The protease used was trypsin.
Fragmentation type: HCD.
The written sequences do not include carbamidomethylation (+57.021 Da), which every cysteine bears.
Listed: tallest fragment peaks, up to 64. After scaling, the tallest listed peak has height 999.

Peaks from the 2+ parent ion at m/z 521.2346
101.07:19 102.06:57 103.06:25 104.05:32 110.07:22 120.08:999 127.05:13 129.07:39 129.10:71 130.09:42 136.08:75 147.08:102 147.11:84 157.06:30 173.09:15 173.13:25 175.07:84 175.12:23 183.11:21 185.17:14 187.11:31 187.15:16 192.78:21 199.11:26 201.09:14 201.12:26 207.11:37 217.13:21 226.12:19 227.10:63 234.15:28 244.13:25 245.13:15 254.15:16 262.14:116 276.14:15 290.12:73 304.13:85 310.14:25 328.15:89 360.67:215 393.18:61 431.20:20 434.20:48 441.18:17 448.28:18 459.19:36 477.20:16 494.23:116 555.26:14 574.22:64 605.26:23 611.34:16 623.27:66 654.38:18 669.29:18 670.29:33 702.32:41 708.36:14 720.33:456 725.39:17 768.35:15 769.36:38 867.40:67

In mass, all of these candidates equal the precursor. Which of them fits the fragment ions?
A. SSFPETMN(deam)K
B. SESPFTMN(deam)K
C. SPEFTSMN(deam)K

Option A, SSFPETMN(deam)K. Counting the matched b and y ions gives 10 for A, 4 for B and 3 for C.

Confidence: 0.99
Peak identities:
147.11: y1
262.14: y2
393.18: y3
494.23: y4
623.27: y5
720.33: y6
360.67: y6++
867.40: y7
434.20: y7++
175.07: b2
129.10: y1-H2O
130.09: y1-NH3
244.13: y2-H2O
477.20: y4-NH3
605.26: y5-H2O
702.32: y6-H2O
157.06: b2-H2O
304.13: b3-H2O
147.08: a2
199.11: int(PE-CO)
217.13: int(FP-CO)
227.10: int(PE)
245.13: int(FP)
310.14: int(PET-H2O)
328.15: int(PET)
459.19: int(PETM)
574.22: int(PETMN(deam))
102.06: imm(E)
104.05: imm(M)
120.08: imm(F)